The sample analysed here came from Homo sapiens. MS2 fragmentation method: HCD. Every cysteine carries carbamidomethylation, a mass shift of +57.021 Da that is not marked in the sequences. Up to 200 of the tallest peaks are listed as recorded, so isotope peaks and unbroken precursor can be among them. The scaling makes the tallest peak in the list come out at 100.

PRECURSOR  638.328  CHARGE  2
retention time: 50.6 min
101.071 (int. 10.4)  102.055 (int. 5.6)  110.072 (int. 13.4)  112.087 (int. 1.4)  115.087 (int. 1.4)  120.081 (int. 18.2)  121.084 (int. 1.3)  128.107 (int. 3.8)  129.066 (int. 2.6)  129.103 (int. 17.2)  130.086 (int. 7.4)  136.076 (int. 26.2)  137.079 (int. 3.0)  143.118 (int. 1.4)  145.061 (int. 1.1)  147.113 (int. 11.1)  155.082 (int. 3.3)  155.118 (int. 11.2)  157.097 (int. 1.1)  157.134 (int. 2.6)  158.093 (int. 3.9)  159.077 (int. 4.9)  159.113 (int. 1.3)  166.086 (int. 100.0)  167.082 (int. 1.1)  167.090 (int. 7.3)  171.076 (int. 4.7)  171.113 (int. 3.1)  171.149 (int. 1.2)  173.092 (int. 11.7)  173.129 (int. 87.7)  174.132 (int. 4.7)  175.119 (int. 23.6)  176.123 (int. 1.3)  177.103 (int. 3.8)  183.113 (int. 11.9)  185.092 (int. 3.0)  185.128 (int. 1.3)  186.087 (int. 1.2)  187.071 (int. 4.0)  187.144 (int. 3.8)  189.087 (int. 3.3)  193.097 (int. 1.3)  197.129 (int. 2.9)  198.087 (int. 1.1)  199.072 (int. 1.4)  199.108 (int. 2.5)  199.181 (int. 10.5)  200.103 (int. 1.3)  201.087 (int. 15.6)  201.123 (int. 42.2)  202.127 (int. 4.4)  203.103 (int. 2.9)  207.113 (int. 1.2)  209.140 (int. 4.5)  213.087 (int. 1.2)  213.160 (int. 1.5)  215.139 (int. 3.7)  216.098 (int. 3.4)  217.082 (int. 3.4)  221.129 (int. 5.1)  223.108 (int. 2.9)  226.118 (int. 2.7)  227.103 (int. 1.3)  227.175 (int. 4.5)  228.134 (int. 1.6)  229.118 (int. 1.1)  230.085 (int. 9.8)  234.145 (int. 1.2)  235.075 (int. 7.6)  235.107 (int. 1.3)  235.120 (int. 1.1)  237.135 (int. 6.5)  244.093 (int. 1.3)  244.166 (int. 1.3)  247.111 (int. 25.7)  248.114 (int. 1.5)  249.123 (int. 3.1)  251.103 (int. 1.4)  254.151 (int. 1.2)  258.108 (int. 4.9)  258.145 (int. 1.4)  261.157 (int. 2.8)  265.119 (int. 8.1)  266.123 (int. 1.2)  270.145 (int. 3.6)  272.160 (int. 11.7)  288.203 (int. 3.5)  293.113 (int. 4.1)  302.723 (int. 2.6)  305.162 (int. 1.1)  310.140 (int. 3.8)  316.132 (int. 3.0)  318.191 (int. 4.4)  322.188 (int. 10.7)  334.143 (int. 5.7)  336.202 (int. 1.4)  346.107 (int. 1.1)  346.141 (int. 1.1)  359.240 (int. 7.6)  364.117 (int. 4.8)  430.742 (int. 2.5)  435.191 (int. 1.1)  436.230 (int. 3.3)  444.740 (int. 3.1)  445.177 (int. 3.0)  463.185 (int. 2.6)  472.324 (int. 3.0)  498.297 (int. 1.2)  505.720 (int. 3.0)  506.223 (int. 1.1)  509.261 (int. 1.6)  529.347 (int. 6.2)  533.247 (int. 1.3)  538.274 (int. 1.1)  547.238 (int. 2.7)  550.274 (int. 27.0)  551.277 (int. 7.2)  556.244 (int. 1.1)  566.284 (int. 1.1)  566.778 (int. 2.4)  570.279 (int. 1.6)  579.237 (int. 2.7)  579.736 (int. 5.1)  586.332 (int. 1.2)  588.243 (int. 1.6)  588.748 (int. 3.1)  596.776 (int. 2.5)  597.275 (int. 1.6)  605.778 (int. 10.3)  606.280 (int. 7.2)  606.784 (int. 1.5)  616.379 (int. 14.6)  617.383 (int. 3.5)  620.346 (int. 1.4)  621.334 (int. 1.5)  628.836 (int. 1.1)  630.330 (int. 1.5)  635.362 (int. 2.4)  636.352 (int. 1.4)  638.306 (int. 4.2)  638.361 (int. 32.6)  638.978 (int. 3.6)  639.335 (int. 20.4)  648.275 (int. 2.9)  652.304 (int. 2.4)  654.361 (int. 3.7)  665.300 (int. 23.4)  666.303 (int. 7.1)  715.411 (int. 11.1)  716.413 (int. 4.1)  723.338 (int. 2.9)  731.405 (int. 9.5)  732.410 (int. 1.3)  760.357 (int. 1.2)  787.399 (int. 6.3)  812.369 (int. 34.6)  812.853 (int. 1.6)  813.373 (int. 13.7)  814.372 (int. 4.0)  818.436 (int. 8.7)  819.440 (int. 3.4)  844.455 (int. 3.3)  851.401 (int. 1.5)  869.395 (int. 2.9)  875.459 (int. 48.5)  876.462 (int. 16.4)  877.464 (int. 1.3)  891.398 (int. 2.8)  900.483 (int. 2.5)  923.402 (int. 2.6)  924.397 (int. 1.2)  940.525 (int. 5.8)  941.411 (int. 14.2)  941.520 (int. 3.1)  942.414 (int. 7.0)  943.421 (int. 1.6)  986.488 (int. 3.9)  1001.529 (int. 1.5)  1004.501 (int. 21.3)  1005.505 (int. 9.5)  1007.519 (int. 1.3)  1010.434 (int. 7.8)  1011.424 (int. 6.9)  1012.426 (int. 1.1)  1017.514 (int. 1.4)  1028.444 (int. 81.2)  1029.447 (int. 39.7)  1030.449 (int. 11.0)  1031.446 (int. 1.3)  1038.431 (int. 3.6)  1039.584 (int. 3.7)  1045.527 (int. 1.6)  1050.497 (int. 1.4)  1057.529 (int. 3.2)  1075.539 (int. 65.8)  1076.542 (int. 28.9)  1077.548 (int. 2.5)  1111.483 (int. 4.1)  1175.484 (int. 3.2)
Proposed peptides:
1. TVAEGSDSGLALR: confident, 99%
Mods: none
Elemental formula: C52H90N16O21
Monoisotopic mass: 1274.6466 Da
Cleavages seen: 11 of 12
Observed mass: 1274.641 Da
Residues the ladder does not order: T1-V2
Fragment annotation:
- 102.06: imm. E
- 112.09: imm. R-17
- 158.09: y1-17
- 173.13: a2
- 174.13: a2 13C
- 175.12: y1
- 176.12: y1 13C
- 183.11: b2-18
- 201.12: b2
- 202.13: b2 13C
- 244.17: a3
- 254.15: b3-18
- 258.11: internal-AEG
- 258.15: internal-SGL
- 272.16: b3
- 288.20: y2
- 359.24: y3
- 472.32: y4
- 529.35: y5
- 538.27: y11^2
- 616.38: y6
- 617.38: y6 13C
- 731.41: y7
- 732.41: y7 13C
- 818.44: y8
- 819.44: y8 13C
- 875.46: y9
- 876.46: y9 13C
- 877.46: y9 13C2
- 986.49: y10-18
- 1004.50: y10
- 1005.51: y10 13C
- 1057.53: y11-18
- 1075.54: y11
- 1076.54: y11 13C
- 1077.55: y11 13C2